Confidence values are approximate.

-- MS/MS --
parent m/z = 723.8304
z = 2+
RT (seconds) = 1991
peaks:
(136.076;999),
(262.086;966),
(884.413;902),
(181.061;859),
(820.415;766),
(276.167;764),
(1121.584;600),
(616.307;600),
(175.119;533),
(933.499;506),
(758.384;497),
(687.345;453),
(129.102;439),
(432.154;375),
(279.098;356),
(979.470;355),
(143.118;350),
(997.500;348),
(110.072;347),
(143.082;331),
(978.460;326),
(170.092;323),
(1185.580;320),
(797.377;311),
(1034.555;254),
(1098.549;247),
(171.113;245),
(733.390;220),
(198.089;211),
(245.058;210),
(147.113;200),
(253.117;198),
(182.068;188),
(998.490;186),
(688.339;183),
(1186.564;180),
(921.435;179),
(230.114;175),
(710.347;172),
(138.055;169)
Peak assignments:
y1 +R	175.12
y6	710.35
y7 +S	797.38
y8 +S	884.41
y9 +L	997.50
y10 +T	1098.55
y11 +S	1185.58
b2 +NM[Oxidation]	262.09
y8-CH4SO	820.42
y9-CH4SO	933.50
y11-CH4SO	1121.58
b2-CH4SO	198.09
b2-NH3	245.06
b4-H2O	432.15
Peptide: NM[Oxidation]STLSSSTM[Oxidation]SLR
Probability correct: 99%
PTMs: oxidation on M2 and oxidation on M10; Molecular formula: C55H99N17O24S2; Calculated mass: 1445.6490 Da; Error: -1.9 ppm; Bond coverage: 7 of 12; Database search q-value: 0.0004; Observed mass: 1445.646 Da; Residues whose order the peaks leave open: N1-M2, S8-L12

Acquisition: This one is from Drosophila melanogaster. Proteins were proteolysed with trypsin. The instrument was Q Exactive, and the fragmentation method was HCD.